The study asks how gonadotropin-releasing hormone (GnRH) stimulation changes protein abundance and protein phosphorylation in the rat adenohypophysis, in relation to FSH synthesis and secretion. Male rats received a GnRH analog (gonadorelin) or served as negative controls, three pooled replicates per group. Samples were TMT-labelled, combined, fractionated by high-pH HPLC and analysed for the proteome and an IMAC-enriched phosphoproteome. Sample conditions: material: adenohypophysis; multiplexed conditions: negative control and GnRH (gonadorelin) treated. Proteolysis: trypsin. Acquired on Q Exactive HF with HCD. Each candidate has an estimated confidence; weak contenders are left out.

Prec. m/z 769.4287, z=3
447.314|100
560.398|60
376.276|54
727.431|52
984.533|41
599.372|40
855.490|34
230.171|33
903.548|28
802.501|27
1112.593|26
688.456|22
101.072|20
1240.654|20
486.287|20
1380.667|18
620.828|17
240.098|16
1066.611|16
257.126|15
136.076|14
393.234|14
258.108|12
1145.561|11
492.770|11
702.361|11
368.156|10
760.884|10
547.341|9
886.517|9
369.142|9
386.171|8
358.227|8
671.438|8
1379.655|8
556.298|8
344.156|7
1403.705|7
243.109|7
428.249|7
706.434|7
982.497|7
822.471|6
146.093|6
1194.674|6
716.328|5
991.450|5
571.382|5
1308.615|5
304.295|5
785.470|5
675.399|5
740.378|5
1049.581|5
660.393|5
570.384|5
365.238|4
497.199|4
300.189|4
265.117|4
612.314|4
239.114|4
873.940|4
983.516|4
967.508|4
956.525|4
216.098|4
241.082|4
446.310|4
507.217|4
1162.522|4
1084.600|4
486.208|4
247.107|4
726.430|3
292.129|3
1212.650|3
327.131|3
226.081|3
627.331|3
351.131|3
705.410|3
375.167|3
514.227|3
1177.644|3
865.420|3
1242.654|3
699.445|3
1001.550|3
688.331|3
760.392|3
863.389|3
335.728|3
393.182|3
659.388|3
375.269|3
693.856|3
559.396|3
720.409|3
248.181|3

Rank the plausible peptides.
[TMT6plex]-QQLQQEQQYTNQLAK[TMT6plex], probability 90%

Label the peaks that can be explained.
{"101.072": "imm. Q", "136.076": "imm. Y", "216.098": "int(TN)", "230.171": "whole tag", "240.098": "int(QE-H2O)", "243.109": "int(NQ)", "247.107": "int(YT-H2O)", "257.126": "int(QQ)", "258.108": "int(QE)", "265.117": "int(YT)", "292.129": "int(QY)", "344.156": "int(TNQ)", "358.227": "b1", "368.156": "int(QQE-H2O)", "376.276": "y1", "386.171": "int(QQE)", "447.314": "y2", "486.287": "b2", "507.217": "int(QYTN)", "514.227": "int(QQEQ)", "560.398": "y3", "571.382": "a3", "599.372": "b3", "688.456": "y4", "727.431": "b4", "785.470": "y5-NH3", "802.501": "y5", "855.490": "b5", "886.517": "y6-NH3", "903.548": "y6", "967.508": "b6-NH3", "984.533": "b6", "1049.581": "y7-NH3", "1066.611": "y7", "1084.600": "a7", "1112.593": "b7", "1177.644": "y8-NH3", "1194.674": "y8", "1212.650": "a8", "1240.654": "b8", "1403.705": "b9"}
Another precursor seems to contribute: [TMT6plex]-YYC[Carbamidomethyl]FQGNK[TMT6plex], charge 2, m/z 769.40; its peaks: y3 547.341, b2 556.298, y4 675.399, b3 716.328, y5 822.471, y6 982.497, b5 991.450, y7 1145.561, b7 1162.522